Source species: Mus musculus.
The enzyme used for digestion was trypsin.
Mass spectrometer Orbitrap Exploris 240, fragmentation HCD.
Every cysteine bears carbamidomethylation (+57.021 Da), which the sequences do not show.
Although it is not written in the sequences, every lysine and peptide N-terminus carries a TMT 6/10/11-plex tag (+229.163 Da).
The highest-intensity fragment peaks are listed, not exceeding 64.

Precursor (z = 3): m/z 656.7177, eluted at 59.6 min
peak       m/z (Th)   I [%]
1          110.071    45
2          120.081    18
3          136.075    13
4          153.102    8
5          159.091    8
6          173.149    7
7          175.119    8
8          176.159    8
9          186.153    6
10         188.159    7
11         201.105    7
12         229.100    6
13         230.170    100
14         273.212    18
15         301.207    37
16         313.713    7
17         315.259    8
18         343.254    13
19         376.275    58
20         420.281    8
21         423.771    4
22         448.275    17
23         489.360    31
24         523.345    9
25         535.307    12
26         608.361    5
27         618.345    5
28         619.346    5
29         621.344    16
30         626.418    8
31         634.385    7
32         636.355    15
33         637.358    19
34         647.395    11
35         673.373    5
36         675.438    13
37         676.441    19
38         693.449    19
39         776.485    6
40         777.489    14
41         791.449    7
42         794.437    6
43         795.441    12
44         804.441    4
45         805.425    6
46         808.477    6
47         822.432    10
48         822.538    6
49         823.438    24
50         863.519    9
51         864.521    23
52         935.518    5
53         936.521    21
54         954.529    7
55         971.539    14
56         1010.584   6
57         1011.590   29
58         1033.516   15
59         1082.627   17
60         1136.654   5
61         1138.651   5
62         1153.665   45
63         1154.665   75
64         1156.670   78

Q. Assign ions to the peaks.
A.
230.170 cleaved tag
376.275 y(1)
110.071 H immonium
489.360 y(2)
120.081 F immonium
1033.516 b(7)
343.254 b(1)
315.259 a(1)
626.418 y(3)
313.713 y(3)²⁺
822.538 y(5)
804.441 b(5)

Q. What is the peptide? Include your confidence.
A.
- LFQADNDLPVHLK: confident, 99%
Likely interfering peptide: AFSTWLK, charge 2, m/z 655.90; its peaks: b(2) 448.275, b(3) 535.307, b(4) 636.355, y(3) 675.438, y(4) 776.485, b(5) 822.432, y(5) 863.519, b(6) 935.518, y(6) 1010.584